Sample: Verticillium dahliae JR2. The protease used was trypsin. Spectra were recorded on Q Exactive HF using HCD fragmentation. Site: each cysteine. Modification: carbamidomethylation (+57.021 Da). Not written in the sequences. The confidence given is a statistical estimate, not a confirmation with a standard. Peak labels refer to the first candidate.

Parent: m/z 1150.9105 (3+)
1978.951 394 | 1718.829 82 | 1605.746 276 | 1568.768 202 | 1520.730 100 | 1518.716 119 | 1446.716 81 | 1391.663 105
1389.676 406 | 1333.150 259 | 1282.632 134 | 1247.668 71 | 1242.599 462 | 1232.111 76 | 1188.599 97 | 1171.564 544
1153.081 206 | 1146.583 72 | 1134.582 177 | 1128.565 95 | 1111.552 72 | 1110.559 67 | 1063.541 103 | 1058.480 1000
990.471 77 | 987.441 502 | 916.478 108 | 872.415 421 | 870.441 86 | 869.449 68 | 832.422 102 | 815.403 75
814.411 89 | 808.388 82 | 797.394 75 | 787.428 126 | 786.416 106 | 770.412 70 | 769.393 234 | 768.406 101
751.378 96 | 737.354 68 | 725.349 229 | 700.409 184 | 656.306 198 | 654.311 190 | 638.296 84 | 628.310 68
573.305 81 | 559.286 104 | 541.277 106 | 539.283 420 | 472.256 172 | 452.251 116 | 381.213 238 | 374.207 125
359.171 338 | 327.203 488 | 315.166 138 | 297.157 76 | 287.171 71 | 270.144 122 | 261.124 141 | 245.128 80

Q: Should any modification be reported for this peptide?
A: Nope.

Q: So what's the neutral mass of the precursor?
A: 3449.710 Da, the result of (m/z minus 1.00728) times 3.

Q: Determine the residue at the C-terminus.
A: K (lysine).

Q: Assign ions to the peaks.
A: 381.213 [y3 +YAK]; 452.251 [y4 +A]; 539.283 [y5 +S]; 270.144 [y5^2+]; 654.311 [y6 +D]; 725.349 [y7 +A]; 872.415 [y8 +F]; 987.441 [y9 +D]; 1058.480 [y10 +A]; 1171.564 [y11 +I]; 1242.599 [y12 +A]; 1389.676 [y13 +F]; 1518.716 [y14 +E]; 1605.746 [y15 +S]; 1718.829 [y16 +L]; 1978.951 [y18 +PY]; 1153.081 [y21^2+ +PTK]; 1188.599 [y22^2+ +A]; 1232.111 [y23^2+ +S]; 1282.632 [y24^2+ +T]; 1333.150 [y25^2+ +T]; 1446.716 [y27^2+ +NL]; 1568.768 [y29^2+ +PF]; 315.166 [b4]; 559.286 [b6 +PF]; 786.416 [b8 +NL]; 1146.583 [b12]; 297.157 [b4-H2O]; 541.277 [b6-H2O]; 656.306 [b7-NH3]; 768.406 [b8-H2O]; 769.393 [b8-NH3]; 869.449 [b9-H2O]; 870.441 [b9-NH3]; 1128.565 [b12-H2O]; 287.171 [a4]; 245.128 [internal PF]; 261.124 [internal PY]; 327.203 [internal PTK]; 359.171 [internal PFN]; 374.207 [internal PYL]; 472.256 [internal PFNL]; 573.305 [internal PFNLT]; 737.354 [internal PYLSEF]

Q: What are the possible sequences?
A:
#1 GLGSPFNLTTSAPTKPYLSEFAIADFADSAYAK | high, 99%

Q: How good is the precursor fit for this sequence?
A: Calculated m/z 1150.9083 implies an error of +1.9 ppm.

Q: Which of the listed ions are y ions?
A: y3, y4, y5, y6, y7, y8, y9, y10, y11, y12, y13, y14, y15, y16, y18, y21, y22, y23, y24, y25, y27 and y29.

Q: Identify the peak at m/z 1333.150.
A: The peak at m/z 1333.150 comes from y25^2+, that is, the last 25 residues (TTSAPTKPYLSEFAIADFADSAYAK), charge 2+.